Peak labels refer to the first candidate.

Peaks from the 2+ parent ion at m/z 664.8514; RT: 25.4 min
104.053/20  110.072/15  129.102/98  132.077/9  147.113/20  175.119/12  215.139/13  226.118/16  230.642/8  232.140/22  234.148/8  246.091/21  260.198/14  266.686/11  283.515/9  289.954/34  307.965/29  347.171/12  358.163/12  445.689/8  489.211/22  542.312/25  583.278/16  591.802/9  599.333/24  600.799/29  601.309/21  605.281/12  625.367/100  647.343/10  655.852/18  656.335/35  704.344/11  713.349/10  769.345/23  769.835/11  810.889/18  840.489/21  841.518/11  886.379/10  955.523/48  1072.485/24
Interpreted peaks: 147.113 y1 | 260.198 y2 | 625.367 y6 | 840.489 y8 | 955.523 y9 | 542.312 y10^2 | 599.333 y11^2 | 246.091 b2 | 489.211 b4 | 704.344 b6 | 591.802 b11^2 | 129.102 y1-18 | 655.852 prec-18^2 | 656.335 prec-17^2 | 104.053 imm(M)
ID: MNKDSKPPGNLK
Match probability: 99%
Also possible: none found
PTMs: none
Monoisotopic mass: 1327.6918 Da
Share of listed intensity explained: 54%
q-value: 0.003
From protein: DNA-dependent protein kinase catalytic subunit (PRKDC, P78527)
Position in protein: 3670-3681
Precursor neutral mass: 1327.688 Da
Order not shown by the fragments: S5-K6, P7-N10

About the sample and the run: Organisms in this study: Homo sapiens and Mus musculus. Protein digestion was performed with trypsin. Source instrument: Q Exactive.